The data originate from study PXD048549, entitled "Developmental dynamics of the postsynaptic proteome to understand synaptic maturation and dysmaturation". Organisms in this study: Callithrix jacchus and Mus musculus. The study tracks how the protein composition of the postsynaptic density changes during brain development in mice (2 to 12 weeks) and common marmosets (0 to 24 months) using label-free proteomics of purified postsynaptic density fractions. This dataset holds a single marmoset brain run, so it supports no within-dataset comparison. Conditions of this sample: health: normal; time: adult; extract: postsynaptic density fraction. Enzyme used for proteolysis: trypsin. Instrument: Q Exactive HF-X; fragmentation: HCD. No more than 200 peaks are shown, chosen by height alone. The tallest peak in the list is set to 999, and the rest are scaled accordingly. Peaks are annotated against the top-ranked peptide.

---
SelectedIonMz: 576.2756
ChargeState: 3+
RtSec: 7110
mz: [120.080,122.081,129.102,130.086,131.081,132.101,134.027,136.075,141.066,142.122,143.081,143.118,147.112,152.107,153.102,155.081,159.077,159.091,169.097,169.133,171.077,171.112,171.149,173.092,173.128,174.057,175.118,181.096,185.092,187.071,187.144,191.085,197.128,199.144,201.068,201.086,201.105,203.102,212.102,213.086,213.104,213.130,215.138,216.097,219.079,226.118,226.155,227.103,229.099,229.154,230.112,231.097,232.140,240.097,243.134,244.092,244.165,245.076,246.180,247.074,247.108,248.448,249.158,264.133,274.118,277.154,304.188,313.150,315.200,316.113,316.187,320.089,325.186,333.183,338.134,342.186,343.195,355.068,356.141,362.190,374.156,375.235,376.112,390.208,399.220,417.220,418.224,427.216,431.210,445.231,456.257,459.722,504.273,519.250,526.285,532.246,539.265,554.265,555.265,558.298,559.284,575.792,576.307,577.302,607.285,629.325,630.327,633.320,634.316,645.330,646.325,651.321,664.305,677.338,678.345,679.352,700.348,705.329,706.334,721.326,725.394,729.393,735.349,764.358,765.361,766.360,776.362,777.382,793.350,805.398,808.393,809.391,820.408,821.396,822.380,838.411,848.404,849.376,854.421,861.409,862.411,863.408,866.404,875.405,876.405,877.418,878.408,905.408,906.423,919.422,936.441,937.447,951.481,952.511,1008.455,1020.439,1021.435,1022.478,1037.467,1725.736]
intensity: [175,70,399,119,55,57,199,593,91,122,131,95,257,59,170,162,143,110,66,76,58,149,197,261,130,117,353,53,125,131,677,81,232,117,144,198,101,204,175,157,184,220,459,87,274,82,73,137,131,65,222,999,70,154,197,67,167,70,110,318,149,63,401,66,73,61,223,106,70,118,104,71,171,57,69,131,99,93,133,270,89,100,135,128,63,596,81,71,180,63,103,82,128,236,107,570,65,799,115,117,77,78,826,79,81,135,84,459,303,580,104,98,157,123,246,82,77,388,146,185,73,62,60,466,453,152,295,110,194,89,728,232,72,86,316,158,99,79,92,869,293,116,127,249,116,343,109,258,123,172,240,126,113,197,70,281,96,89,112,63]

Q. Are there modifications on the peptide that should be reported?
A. No.

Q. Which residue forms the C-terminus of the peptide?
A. Arginine, written R.

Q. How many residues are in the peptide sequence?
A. Residue count: 15.

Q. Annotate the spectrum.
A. 175.118 = y1, 342.186 = b3, 375.235 = y3, 431.210 = y7++, 504.273 = y4, 554.265 = b5, 555.265 = b5 isotope, 633.320 = y5, 651.321 = b6, 764.358 = y6, 765.361 = y6 isotope, 766.360 = y6 2nd isotope, 838.411 = a8, 848.404 = b8-H2O, 849.376 = b8-NH3, 861.409 = y7, 862.411 = y7 isotope, 863.408 = y7 2nd isotope, 866.404 = b8

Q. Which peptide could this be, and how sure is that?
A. ANRPDPNTPMEETVR [99%]

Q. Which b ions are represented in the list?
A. b3, b5, b6 and b8.